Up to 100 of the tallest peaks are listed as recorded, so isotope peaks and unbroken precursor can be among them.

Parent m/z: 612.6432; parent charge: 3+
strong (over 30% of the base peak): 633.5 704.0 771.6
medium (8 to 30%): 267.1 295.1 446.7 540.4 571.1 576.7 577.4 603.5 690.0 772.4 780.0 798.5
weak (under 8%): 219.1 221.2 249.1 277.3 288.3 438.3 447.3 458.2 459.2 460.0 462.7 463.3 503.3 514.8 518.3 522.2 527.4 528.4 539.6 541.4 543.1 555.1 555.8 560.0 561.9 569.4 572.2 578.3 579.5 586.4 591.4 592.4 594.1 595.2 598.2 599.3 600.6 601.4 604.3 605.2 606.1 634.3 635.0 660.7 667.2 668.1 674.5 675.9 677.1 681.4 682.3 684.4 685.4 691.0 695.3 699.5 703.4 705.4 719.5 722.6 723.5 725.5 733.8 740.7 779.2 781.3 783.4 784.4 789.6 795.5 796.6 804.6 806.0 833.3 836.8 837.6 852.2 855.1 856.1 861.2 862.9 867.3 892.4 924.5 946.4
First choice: YMYIIVEC[+57.0215]PEHIIR
ID confidence: very strong, 99%
Close rivals: -
Modified residues: carbamidomethylation on C8
Chemical formula: C84H130N20O22S2
Explained intensity: 40%
Bonds covered: 7 of 13
Measured neutral mass: 1834.908 Da
Order not shown by the fragments: Y1-M2, C8-I12, I13-R14
Peak labels:
- 288.3: y2
- 924.5: y7
- 633.5: y10++
- 690.0: y11++
- 771.6: y12++
- 295.1: b2
- 458.2: b3
- 571.1: b4
- 684.4: b5
- 783.4: b6
- 267.1: a2
- 576.7: y9++ or b9-H2O++
- 459.2: b3 isotope
- 572.2: b4 isotope
- 685.4: b5 isotope

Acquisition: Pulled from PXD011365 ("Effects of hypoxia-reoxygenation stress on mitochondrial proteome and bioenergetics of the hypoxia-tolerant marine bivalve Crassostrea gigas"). Species sampled: Magallana gigas. Proteins were proteolysed with trypsin. Fragment tolerance: 0.5 m/z.